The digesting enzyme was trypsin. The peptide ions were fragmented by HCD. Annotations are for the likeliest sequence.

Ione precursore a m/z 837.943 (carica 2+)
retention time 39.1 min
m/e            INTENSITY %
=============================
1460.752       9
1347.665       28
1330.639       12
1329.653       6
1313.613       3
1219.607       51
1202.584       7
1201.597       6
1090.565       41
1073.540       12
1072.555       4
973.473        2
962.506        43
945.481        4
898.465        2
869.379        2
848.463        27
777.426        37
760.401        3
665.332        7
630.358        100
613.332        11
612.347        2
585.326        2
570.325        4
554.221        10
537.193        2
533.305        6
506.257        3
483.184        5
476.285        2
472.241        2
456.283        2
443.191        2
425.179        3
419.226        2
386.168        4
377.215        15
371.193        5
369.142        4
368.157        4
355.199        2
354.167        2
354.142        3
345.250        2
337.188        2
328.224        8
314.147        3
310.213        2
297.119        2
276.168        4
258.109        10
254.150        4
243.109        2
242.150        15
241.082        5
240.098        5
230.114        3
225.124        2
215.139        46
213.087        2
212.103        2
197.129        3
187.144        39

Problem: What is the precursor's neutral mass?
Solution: 1673.871 Da, which is the difference m/z − 1.00728 multiplied by 2.

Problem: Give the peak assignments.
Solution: 276.168 (y2 +TR), 377.215 (y3 +T), 476.285 (y4 +V), 533.305 (y5 +G), 630.358 (y6 +P), 777.426 (y7 +F), 848.463 (y8 +A), 962.506 (y9 +N), 1090.565 (y10 +Q), 1219.607 (y11 +E), 1347.665 (y12 +Q), 1460.752 (y13 +I), 215.139 (b2 +TL), 328.224 (b3 +I), 456.283 (b4 +Q), 585.326 (b5 +E), 898.465 (b8 +QNA), 612.347 (y6-H2O), 613.332 (y6-NH3), 760.401 (y7-NH3), 945.481 (y9-NH3), 1072.555 (y10-H2O), 1073.540 (y10-NH3), 1201.597 (y11-H2O), 1202.584 (y11-NH3), 1329.653 (y12-H2O), 1330.639 (y12-NH3), 665.332 (y12-H2O^2), 197.129 (b2-H2O), 310.213 (b3-H2O), 187.144 (a2), 230.114 (internal QE-CO), 240.098 (internal QE-H2O), 242.150 (internal IQ), 243.109 (internal QN), 254.150 (internal PGV), 258.109 (internal QE), 314.147 (internal QNA), 355.199 (internal PGVT), 368.157 (internal QEQ-H2O), 371.193 (internal IQE), 386.168 (internal QEQ), 443.191 (internal EQNA)

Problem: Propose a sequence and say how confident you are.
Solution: {"TLIQEQNAFPGVTTR": "very high, 99%"}

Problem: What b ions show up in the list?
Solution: b2, b3, b4, b5 and b8.

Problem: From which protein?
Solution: UDP-N-acetylglucosamine--N-acetylmuramyl-(pentapeptide) pyrophosphoryl-undecaprenol N-acetylglucosamine transferase (murG, Q8KGD4), residues 122 to 136.